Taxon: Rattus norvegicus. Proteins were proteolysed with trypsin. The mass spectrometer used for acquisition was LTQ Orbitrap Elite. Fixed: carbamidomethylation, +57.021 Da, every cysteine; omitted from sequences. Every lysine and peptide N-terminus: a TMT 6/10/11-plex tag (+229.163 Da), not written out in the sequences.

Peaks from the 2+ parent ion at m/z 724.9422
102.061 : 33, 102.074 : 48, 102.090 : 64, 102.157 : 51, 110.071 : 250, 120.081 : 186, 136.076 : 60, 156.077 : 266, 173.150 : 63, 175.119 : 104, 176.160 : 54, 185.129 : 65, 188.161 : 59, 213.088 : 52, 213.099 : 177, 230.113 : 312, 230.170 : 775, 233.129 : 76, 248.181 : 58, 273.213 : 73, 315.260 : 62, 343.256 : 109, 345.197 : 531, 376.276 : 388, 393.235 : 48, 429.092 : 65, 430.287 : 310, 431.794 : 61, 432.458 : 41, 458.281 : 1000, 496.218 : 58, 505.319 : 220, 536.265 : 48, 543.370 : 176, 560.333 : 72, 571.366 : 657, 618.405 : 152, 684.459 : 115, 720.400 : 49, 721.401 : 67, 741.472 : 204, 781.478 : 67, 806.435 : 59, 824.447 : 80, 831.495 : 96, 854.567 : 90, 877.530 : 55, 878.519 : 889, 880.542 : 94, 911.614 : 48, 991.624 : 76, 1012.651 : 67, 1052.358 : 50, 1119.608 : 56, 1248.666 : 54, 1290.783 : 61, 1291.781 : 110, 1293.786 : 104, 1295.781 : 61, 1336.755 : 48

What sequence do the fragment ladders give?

From precursor m/z 724.9422 and charge 2+, the neutral mass comes to 1447.870 Da.

y series, C-terminal residue first, counted from water plus a proton (19.018):
y1 376.276: +357.258 = K(+229.16)
y2 505.319: +129.043 = E
y3 618.405: +113.086 = L/I
y5 878.519: +260.114 = possibly L/I + M(+15.99), or P + Y (order not shown)
Between the last y ion and the whole peptide (MH+): 570.36 = residues left unassigned

b ions read from the N-terminal end; the starting point is a proton (1.007):
b1 345.197: +344.190 = D with the terminal +229.16
b2 458.281: +113.084 = L/I
b3 571.366: +113.085 = L/I

Result: DLL{260.114}LEK, incomplete where a mass is shown. L = Leu or Ile.

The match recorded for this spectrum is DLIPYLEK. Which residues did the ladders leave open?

Gap 260.114 -> PY (260.116)
Whole peptide: calculated 1447.869 Da, measured 1447.870.

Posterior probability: 0.99
Peaks accounted for:
376.276: y1
505.319: y2
618.405: y3
878.519: y5
345.197: b1
458.281: b2
571.366: b3
430.287: a2
543.370: a3
136.076: imm(Y)
230.170: tag ion